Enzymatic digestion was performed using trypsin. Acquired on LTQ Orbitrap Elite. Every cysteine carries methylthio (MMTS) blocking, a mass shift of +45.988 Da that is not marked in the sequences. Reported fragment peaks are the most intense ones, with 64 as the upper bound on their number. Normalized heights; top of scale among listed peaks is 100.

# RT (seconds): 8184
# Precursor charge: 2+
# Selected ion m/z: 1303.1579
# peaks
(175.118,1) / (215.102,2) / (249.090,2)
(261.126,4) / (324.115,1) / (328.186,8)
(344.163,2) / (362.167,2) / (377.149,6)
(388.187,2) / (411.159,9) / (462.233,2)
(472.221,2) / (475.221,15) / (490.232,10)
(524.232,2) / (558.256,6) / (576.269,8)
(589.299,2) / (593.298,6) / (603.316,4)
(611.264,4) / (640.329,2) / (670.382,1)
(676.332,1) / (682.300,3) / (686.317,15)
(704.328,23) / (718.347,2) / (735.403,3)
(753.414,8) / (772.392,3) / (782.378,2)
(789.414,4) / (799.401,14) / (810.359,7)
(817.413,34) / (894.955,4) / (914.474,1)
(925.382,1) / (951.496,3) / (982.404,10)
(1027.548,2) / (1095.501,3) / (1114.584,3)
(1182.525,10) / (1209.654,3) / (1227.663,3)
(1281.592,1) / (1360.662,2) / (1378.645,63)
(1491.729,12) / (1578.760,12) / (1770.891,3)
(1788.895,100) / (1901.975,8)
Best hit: unidentified